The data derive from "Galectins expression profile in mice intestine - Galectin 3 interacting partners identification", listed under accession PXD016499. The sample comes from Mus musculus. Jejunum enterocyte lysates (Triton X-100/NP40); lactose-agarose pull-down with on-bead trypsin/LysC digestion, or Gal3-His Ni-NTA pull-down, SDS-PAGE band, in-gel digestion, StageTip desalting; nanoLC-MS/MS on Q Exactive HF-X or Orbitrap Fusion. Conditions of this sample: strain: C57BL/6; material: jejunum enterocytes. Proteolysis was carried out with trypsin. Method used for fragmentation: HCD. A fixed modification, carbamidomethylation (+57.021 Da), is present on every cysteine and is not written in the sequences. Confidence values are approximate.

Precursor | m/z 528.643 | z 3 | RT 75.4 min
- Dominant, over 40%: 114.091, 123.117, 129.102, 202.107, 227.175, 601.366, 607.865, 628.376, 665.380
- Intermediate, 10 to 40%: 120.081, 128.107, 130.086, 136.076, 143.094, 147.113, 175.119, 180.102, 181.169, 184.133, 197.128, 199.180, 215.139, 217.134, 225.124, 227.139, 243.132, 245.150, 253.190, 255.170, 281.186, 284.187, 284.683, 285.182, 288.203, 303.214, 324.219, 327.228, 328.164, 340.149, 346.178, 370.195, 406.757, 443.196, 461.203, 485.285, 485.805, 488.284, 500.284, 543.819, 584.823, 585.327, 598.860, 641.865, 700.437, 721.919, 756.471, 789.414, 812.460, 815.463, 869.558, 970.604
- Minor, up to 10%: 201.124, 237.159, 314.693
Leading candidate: [+42.0106]-VLDPFTIKPLDRK (0.80); alternatively something else (0.20)
Fragment assignments: [(114.091, "a1"), (120.081, "immonium F"), (129.102, "y1-H2O"), (130.086, "y1-NH3"), (147.113, "y1"), (227.175, "a2"), (237.159, "b2-H2O"), (255.170, "b2"), (303.214, "y2"), (314.693, "y5^2"), (328.164, "PFT-H2O internal"), (346.178, "PFT internal"), (370.195, "b3"), (461.203, "DPFT internal"), (485.805, "y8^2"), (598.860, "y10-H2O^2"), (607.865, "y10^2"), (628.376, "y5"), (665.380, "y11^2"), (721.919, "y12^2"), (756.471, "y6"), (869.558, "y7"), (970.604, "y8")]